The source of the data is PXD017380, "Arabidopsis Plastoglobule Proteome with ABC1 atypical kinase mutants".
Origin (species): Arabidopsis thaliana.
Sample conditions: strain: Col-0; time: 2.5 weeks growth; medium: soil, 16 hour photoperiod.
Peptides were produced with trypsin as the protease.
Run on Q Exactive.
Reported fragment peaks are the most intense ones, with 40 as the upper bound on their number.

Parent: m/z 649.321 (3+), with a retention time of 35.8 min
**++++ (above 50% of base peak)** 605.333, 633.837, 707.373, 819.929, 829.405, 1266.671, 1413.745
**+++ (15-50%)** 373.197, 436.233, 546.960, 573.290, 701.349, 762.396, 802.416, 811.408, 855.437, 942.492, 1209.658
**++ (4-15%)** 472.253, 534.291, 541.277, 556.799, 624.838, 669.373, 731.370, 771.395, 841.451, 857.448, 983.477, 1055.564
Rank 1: C(+57.02)FPQFGPGLIQQHGFGR
Posterior probability: 99%
Modified residues: carbamidomethylation on C1; Chemical formula: C89H128N26O22S; Calculated monoisotopic mass: 1944.9417 Da; Share of listed intensity explained: 82%; Bonds covered: 12 of 16; Neutral mass: 1944.941 Da; Cleavage: one end was not made by the enzyme; Order taken from the database: C1-F2, G14-R17
Annotated peaks:
1413.745: y13+
819.929: y15++
707.373: y13++
1266.671: y12+
829.405: y7+
633.837: y12++
605.333: y11++
1209.658: y11+
942.492: y8+
546.960: y15+++
701.349: y6+
573.290: y5+
436.233: y4+
811.408: y15-NH3++
1055.564: y9+
771.395: y14++
556.799: y10++